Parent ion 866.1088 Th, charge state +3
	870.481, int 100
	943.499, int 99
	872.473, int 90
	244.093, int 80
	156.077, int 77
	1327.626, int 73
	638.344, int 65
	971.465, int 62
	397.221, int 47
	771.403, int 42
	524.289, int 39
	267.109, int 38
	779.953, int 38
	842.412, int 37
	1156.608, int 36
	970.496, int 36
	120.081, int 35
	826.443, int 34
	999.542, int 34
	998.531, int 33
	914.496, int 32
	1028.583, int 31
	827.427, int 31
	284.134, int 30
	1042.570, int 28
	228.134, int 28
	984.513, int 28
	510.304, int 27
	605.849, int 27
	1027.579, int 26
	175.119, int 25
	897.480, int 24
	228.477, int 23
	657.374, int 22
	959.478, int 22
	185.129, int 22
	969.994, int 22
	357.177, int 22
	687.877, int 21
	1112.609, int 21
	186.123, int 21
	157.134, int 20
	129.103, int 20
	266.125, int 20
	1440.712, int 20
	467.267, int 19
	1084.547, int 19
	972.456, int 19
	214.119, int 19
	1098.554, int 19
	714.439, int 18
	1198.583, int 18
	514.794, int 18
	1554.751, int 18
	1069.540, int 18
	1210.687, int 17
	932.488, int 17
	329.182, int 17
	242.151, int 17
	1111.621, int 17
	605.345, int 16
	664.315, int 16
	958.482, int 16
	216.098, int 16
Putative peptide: GDALEALRASNNDLNVATNFLLQH
Reliability: 0.99
Modifications: none
Formula: C111H178N34O38
Monoisotopic mass: 2595.3041 Da
Mass error: +0.2 ppm
Backbone bonds with an ion: 15 of 23
Protein: Ubiquitin-associated domain-containing protein 2 (UBAC2, Q8NBM4)
Organism: Homo sapiens
Residues whose order the peaks leave open: G1-A3, E5-R8, N12-D13, A17-N19
Annotation: 120.08 [imm(F)], 156.08 [y1], 157.13 [int. AL-28], 185.13 [int. AL], 186.12 [int. NV-28], 214.12 [int. NV], 216.10 [a3], 228.13 [int. LN], 242.15 [int. LQ], 244.09 [b3], 266.13 [y2-18], 267.11 [y2-17], 284.13 [y2], 329.18 [a4], 357.18 [b4], 397.22 [y3], 510.30 [y4], 657.37 [y5], 664.32 [b13^2], 826.44 [b8], 897.48 [b9], 943.50 [y8], 984.51 [b10], 1042.57 [y9], 1098.55 [b11], 1156.61 [y10], 1327.63 [b13], 1440.71 [b14], 1554.75 [b15]

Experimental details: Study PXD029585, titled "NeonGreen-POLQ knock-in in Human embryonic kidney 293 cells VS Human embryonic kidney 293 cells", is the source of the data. Origin (species): Homo sapiens. Experimental condition: strain: HEK-293T; material: nuclear extract; extract: mNeonGreen-Trap immunoprecipitation. Protease for the digest: trypsin. How were the spectra acquired? On Orbitrap Exploris 480, using HCD.